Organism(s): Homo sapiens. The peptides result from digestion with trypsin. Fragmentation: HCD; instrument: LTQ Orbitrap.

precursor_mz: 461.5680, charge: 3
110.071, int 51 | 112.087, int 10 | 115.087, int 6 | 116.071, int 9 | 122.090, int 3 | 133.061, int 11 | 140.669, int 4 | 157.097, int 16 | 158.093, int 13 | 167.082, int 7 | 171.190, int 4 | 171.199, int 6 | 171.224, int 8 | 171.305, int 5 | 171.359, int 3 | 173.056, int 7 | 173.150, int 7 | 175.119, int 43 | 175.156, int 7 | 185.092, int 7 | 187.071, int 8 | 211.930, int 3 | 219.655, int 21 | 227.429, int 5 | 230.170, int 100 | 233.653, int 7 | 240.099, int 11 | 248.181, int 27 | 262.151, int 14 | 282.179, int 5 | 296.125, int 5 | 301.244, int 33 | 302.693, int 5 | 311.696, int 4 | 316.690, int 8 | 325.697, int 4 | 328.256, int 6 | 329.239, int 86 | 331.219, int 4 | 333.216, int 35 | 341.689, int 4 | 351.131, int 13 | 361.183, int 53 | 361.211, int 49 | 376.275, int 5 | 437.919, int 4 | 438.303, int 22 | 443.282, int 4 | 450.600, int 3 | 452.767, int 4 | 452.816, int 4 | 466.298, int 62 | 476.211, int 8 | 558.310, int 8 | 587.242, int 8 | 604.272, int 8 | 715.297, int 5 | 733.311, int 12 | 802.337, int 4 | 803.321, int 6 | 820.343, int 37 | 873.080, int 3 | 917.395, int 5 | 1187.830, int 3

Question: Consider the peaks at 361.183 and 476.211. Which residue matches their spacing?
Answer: The spacing of 115.028 matches aspartate (D), whose residue mass is 115.027.

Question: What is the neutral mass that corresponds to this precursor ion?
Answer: Taking the proton mass 1.00728 off the m/z and then multiplying by 3 gives 1381.682 Da.

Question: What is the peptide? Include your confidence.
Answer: {"(tmt)-VHPSEQDGER": "99%"}

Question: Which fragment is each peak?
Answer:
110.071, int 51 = H immonium | 112.087, int 10 = R-NH3 immonium | 115.087, int 6 = ? | 116.071, int 9 = ? | 122.090, int 3 = ? | 133.061, int 11 = ? | 140.669, int 4 = ? | 157.097, int 16 = PS-CO internal | 158.093, int 13 = y1-NH3 | 167.082, int 7 = PS-H2O internal | 171.190, int 4 = ? | 171.199, int 6 = ? | 171.224, int 8 = ? | 171.305, int 5 = ? | 171.359, int 3 = ? | 173.056, int 7 = DG internal | 173.150, int 7 = ? | 175.119, int 43 = y1 | 175.156, int 7 = ? | 185.092, int 7 = PS internal | 187.071, int 8 = GE internal | 211.930, int 3 = ? | 219.655, int 21 = ? | 227.429, int 5 = ? | 230.170, int 100 = whole tag | 233.653, int 7 = b2++ | 240.099, int 11 = ? | 248.181, int 27 = ? | 262.151, int 14 = ? | 282.179, int 5 = b3++ | 296.125, int 5 = ? | 301.244, int 33 = a1 | 302.693, int 5 = ? | 311.696, int 4 = ? | 316.690, int 8 = b4-H2O++ | 325.697, int 4 = b4++ | 328.256, int 6 = ? | 329.239, int 86 = b1 | 331.219, int 4 = ? | 333.216, int 35 = ? | 341.689, int 4 = ? | 351.131, int 13 = ? | 361.183, int 53 = y3 | 361.211, int 49 = ? | 376.275, int 5 = ? | 437.919, int 4 = ? | 438.303, int 22 = a2 | 443.282, int 4 = ? | 450.600, int 3 = ? | 452.767, int 4 = ? | 452.816, int 4 = ? | 466.298, int 62 = b2 | 476.211, int 8 = y4 | 558.310, int 8 = ? | 587.242, int 8 = y5-NH3 | 604.272, int 8 = y5 | 715.297, int 5 = y6-H2O | 733.311, int 12 = y6 | 802.337, int 4 = y7-H2O | 803.321, int 6 = y7-NH3 | 820.343, int 37 = y7 | 873.080, int 3 = ? | 917.395, int 5 = y8 | 1187.830, int 3 = ?

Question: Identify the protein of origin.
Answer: tRNA (guanine(6)-N(2))-methyltransferase THUMP3 (THUMPD3, Q9BV44), residues 490 to 499.

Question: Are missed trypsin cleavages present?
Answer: No site was missed.